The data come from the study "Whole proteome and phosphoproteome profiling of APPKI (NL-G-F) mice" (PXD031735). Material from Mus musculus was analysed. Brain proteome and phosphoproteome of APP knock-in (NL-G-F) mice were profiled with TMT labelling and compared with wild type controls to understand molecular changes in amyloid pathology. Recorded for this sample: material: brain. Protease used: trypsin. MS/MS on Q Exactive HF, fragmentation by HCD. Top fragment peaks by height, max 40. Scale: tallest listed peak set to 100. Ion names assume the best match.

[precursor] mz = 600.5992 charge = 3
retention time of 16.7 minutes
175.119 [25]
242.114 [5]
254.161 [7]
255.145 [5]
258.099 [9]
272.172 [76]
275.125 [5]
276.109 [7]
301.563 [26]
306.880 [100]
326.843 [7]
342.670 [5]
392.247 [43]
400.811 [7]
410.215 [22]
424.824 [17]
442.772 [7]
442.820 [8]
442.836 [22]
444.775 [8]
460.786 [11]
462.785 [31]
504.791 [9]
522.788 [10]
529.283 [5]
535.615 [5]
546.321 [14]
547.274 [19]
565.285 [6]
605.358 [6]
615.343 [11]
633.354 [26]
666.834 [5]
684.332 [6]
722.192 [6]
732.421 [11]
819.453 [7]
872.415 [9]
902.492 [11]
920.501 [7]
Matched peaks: y1 175.119 | y2 272.172 | b1 392.247 | b3 546.321 | b4 633.354 | b5 732.421 | b6 819.453 | b7 920.501 | b8(2+) 529.283 | y2-H2O 254.161 | y2-NH3 255.145 | b4-H2O 615.343 | b7-H2O 902.492 | a4 605.358 | int PGS 242.114
Possible peptides:
1. [+304.2071]-SPGSVSTHHS[+79.9663]S[+79.9663]PR 0.65
2. [+304.2071]-SPGSVST[+79.9663]HHSS[+79.9663]PR 0.30
These differ only in where the modification sits.
Precursor neutral mass: 1798.776 Da